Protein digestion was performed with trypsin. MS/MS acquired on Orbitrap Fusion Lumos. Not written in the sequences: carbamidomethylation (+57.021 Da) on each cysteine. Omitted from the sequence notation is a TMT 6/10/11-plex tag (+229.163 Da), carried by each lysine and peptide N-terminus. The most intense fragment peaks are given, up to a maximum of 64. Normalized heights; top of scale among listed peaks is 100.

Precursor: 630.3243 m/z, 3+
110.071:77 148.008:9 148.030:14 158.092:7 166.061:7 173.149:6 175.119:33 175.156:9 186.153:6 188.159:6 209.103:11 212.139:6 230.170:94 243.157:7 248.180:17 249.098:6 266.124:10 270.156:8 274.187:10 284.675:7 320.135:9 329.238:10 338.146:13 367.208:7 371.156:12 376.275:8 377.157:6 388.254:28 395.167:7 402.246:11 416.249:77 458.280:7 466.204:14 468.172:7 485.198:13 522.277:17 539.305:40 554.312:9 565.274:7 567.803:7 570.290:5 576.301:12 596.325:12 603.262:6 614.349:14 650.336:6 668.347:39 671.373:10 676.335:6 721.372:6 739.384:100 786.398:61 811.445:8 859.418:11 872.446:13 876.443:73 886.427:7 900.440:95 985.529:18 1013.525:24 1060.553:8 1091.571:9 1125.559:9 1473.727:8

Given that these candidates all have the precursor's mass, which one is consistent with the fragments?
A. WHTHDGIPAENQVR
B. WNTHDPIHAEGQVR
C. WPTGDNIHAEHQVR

C (WPTGDNIHAEHQVR). b and y ion matches: 5 for A, 5 for B and 15 for C.

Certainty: confident, 99%
Peak identities: H immonium 110.071, y1-NH3 158.092, y1 175.119, int. HA 209.103, tag ion 230.170, int. HQ 266.124, y4++ 270.156, y2 274.187, int. HAE-H2O 320.135, int. HAE 338.146, int. PTGD 371.156, int. EHQ-H2O 377.157, a1 388.254, int. EHQ 395.167, y3 402.246, b1 416.249, int. AEHQ 466.204, int. PTGDN 485.198, y4-NH3 522.277, y4 539.305, b3 614.349, y5-H2O 650.336, y5 668.347, b4 671.373, y6-H2O 721.372, y6 739.384, b5 786.398, y7-NH3 859.418, a6 872.446, y7 876.443, b6 900.440, a7 985.529, b7 1013.525, y13 1473.727